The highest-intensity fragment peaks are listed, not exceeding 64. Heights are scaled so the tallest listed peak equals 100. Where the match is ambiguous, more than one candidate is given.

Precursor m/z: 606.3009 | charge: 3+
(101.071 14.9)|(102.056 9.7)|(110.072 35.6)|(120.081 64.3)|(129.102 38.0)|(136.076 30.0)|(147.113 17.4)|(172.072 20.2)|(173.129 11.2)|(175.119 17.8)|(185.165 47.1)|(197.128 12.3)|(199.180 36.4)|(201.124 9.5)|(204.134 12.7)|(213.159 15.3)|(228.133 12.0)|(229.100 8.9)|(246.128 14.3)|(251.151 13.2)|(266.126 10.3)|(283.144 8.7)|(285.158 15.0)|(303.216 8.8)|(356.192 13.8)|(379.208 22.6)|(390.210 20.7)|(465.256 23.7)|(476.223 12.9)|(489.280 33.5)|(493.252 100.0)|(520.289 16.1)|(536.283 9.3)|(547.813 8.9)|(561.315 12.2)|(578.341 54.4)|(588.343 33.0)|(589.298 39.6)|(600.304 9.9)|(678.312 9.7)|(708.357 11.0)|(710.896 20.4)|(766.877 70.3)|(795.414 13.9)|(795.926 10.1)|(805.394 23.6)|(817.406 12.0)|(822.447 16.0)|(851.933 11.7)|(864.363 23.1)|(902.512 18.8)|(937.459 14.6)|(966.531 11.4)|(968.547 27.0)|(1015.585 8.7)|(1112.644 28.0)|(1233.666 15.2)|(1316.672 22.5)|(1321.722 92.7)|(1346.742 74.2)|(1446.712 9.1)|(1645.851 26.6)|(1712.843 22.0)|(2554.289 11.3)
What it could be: {"NGLSEEIEKEVGQAEGK": 0.99}
Chemical formula: C75H125N21O31 | Protein's organism: Homo sapiens | Neutral mass: 1815.881 Da | Order not fixed by the main ion series: S4-E5, E6-K9, E10-V11, G12-E15
Fragment ions: 101.071: imm Q; 102.056: imm E; 129.102: y1-H2O; 147.113: y1; 172.072: b2; 204.134: y2; 285.158: b3; 589.298: y6; 600.304: precursor-H2O³⁺; 766.877: y14²⁺; 817.406: y8; 851.933: y16²⁺; 1316.672: y12; 1645.851: y15

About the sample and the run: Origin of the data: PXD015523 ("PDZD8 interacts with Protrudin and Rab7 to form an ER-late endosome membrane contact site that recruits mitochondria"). In terms of species, the sample is from Homo sapiens. Conditions of this sample: strain: HCT116; material: cells; treatment: DSP crosslinking; extract: immunoprecipitation, on-bead tryptic digest. Digest: trypsin. The measurements were made on Q Exactive Plus. Charge deconvolution was applied to those fragments whose charge was readable.